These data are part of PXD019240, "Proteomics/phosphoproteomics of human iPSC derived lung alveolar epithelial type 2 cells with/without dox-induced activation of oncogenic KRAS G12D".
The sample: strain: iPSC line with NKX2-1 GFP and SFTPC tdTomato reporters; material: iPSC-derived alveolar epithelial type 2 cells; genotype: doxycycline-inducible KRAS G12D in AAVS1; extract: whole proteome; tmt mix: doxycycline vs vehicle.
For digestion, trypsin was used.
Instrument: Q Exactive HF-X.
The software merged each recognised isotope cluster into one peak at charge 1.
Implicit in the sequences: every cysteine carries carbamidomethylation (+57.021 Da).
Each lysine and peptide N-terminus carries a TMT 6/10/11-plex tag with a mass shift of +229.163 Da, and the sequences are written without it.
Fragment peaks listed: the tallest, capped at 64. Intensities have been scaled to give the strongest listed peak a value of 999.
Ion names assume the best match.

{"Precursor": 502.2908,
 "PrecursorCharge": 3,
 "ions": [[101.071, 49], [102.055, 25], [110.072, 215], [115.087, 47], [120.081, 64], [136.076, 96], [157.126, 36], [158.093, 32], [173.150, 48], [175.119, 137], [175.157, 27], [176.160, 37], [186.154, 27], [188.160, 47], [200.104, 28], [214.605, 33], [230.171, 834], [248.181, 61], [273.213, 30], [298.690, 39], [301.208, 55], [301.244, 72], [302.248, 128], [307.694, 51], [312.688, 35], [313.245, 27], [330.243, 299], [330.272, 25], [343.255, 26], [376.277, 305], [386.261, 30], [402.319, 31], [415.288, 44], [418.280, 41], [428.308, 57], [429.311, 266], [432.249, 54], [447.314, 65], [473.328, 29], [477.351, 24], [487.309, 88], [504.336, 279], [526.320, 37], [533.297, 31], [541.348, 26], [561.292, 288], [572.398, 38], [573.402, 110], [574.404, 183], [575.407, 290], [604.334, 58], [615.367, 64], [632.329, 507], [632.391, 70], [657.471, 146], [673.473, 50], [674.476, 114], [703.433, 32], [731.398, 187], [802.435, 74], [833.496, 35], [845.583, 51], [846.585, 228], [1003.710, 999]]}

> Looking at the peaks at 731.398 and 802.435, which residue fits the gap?
The spacing of 71.037 matches alanine (A), whose residue mass is 71.037.

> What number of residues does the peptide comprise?
Its length is 11 residues.

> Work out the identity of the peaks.
101.071 Imm-Q, 230.171 whole tag, 376.277 y1, 415.288 y2-H2O, 487.309 y3-NH3, 504.336 y3, 604.334 a4, 615.367 y4-NH3, 632.329 b4, 632.391 y4, 703.433 y5, 731.398 b5, 802.435 b6

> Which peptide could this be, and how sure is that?
M(+15.99)ASPVAAQAGK [probable]

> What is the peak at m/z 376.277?
m/z 376.277 is y1: the last residue (K), charge 1+.

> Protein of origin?
Succinate--CoA ligase [GDP-forming] subunit beta, mitochondrial (SUCLG2, Q96I99), residues 1 to 11.